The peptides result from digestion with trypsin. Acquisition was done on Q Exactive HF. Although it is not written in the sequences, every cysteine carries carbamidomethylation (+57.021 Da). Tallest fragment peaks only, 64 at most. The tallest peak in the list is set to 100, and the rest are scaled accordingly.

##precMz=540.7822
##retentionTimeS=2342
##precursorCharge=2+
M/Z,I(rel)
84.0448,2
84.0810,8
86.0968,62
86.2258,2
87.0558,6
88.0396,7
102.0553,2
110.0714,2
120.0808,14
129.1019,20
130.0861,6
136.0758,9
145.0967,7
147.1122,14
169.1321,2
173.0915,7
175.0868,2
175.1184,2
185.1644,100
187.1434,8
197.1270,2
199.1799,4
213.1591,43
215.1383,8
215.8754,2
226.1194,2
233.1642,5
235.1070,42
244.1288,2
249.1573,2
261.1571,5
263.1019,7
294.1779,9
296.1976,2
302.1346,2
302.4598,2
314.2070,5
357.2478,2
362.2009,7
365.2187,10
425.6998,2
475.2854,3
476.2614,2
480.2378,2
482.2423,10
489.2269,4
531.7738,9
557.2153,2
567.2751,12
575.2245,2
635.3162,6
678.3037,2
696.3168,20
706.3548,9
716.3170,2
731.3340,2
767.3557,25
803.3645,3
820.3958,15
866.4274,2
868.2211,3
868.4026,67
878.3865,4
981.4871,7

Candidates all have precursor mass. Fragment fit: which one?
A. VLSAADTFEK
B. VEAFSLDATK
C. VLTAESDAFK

Selected: C, VLTAESDAFK. Ion types: b and y; matched: 4 for A, 2 for B and 10 for C.

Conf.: 99%
What each peak is: 84.0448 [E-H2O immonium], 84.0810 [K-NH3 immonium], 86.0968 [L/I immonium], 88.0396 [D immonium], 102.0553 [E immonium], 120.0808 [F immonium], 129.1019 [y1-H2O], 130.0861 [y1-NH3], 145.0967 [int. TA-CO], 147.1122 [y1], 173.0915 [int. TA], 185.1644 [a2], 187.1434 [int. LT-CO], 197.1270 [int. LT-H2O], 213.1591 [b2], 215.1383 [int. LT], 294.1779 [y2], 296.1976 [b3-H2O], 302.1346 [int. TAE], 314.2070 [b3], 365.2187 [y3], 425.6998 [y8-H2O++], 482.2423 [y9-H2O++], 531.7738 [precursor-H2O++], 567.2751 [y5], 678.3037 [y6-H2O], 696.3168 [y6], 767.3557 [y7], 868.4026 [y8], 981.4871 [y9]
Likely interfering peptide: DFNACLTNK [z=2] - 261.1571 [y2], 263.1019 [b2], 362.2009 [y3], 475.2854 [y4], 635.3162 [y5], 706.3548 [y6], 820.3958 [y7]